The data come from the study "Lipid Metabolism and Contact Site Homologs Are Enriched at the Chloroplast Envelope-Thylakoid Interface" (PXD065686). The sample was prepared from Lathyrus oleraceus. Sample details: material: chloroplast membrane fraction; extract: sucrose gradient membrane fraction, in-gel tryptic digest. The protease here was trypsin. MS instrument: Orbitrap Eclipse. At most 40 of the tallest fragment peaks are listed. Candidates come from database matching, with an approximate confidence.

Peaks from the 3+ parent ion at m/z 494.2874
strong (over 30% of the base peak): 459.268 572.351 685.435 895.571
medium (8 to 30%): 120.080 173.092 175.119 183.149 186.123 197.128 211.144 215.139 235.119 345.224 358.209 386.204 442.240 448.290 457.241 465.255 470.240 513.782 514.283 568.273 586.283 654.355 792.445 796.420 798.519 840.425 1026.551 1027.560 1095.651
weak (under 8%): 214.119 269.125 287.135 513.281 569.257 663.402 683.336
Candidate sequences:
  ATNVAEPLLLNAVR, probability 99%
Modifications: none
Molecular formula: C65H113N19O20
Share of listed intensity explained: 73%
Bond coverage: 11 of 13
From protein: Uroporphyrinogen decarboxylase (KIW84_053866, A0A9D4WWA2)
Protein's organism: Pisum sativum
Observed mass: 1479.840 Da
Order not fixed by the main ion series: A1-T2, A12-V13
Ions assigned: 173.092 b2 | 175.119 y1 | 183.149 internal PL-CO | 186.123 internal NV-CO | 211.144 internal PL | 214.119 internal NV | 269.125 b3-H2O | 287.135 b3 | 345.224 y3 | 358.209 a4 | 386.204 b4 | 442.240 y4-NH3 | 448.290 y8²⁺ | 457.241 b5 | 459.268 y4 | 568.273 b6-H2O | 569.257 b6-NH3 | 572.351 y5 | 586.283 b6 | 683.336 b7 | 685.435 y6 | 796.420 b8 | 798.519 y7 | 895.571 y8 | 1095.651 y10